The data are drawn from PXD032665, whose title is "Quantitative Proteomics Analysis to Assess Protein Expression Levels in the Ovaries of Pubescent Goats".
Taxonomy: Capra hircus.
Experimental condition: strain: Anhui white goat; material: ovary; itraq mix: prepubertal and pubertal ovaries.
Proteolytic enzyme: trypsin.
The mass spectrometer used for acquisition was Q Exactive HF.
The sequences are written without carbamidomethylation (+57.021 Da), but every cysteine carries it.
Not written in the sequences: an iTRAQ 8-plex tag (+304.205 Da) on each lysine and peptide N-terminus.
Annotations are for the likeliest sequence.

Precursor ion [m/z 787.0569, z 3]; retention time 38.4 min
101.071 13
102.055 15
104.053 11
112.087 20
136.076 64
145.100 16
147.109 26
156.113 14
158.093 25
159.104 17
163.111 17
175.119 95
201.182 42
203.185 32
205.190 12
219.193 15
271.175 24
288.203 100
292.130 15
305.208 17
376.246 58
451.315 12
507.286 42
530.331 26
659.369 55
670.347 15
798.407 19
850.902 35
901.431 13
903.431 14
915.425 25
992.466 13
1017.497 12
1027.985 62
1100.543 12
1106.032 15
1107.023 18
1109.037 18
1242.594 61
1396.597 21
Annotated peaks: 175.119 -> y1, 288.203 -> y2, 530.331 -> y4, 659.369 -> y5, 903.431 -> y7, 1017.497 -> y8, 1242.594 -> y10, 992.466 -> y15++, 376.246 -> b1, 507.286 -> b2, 670.347 -> b3, 798.407 -> b4, 850.902 -> b11++, 915.425 -> b12++, 158.093 -> y1-NH3, 271.175 -> y2-NH3, 1100.543 -> b6-NH3, 1027.985 -> b14-NH3++, 292.130 -> internal-YQ, 101.071 -> immonium Q, 102.055 -> immonium E, 104.053 -> immonium M, 112.087 -> immonium R-NH3, 136.076 -> immonium Y
Potential peptides: {"AMYQYRPQNEDELELR": "99%"}
Modified residues: only the fixed ones
Calculated mass: 2358.1581 Da
Bond coverage: 11 of 15
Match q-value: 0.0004
Neutral mass: 2358.149 Da
Residues whose order the peaks leave open: Y5-R6, P7-Q8, E10-D11, L13-E14